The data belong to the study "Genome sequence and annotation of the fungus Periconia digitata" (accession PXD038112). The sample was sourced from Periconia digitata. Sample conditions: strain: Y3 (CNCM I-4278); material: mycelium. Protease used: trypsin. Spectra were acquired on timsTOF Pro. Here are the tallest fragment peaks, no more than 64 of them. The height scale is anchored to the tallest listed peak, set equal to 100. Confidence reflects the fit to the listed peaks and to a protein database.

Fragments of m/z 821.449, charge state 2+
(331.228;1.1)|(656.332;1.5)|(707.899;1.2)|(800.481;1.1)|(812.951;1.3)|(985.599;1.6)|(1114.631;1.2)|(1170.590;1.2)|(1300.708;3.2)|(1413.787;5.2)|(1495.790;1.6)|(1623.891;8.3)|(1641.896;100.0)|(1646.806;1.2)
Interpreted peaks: y3 331.228 | y7 800.481 | y9 985.599 | y10 1114.631 | y12 1300.708 | y13 1413.787 | b12^2 656.332 | b14 1495.790 | precursor-NH3^2 812.951 | precursor 1641.896
Shortlist:
  EVLGEEGKDIQIIAK | 90%
Modifications: none | Molecular formula: C72H124N18O25 | Calculated mass: 1640.8985 Da | Intensity explained: 91% | Backbone bonds with an ion: 7 of 14 | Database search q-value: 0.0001 | Taxon: Periconia digitata | Observed mass: 1640.883 Da | Residues the ladder does not order: E1-V2, G4-E5, G7-K8, D9-I12, I13-A14